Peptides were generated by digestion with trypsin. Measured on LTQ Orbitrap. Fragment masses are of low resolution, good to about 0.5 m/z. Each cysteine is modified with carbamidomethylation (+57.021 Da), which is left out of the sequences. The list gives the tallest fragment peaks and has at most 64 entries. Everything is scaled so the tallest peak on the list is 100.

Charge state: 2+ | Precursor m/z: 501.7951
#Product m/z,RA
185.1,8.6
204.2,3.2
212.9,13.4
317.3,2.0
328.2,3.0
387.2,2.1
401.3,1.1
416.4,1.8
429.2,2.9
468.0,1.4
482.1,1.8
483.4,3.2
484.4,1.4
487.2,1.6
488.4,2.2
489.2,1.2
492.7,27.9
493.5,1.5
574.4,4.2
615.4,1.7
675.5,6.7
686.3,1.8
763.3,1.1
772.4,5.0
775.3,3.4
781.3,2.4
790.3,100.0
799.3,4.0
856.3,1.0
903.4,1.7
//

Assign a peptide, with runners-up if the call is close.
VIDTASVLGK, probability 99%

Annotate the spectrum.
m/z 185.1: a2
m/z 204.2: y2
m/z 212.9: b2
m/z 328.2: b3
m/z 429.2: b4
m/z 492.7: precursor-H2O^2
m/z 574.4: y6
m/z 675.5: y7
m/z 772.4: y8-H2O
m/z 781.3: b8-H2O
m/z 790.3: y8
m/z 799.3: b8

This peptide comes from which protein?
Homoserine dehydrogenase (Os11g0128800, A0A8J8Y5E0), residues 102 to 111; it is shared, with other genes numbering 1.

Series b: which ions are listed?
b2, b3, b4 and b8.

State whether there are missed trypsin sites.
It has none.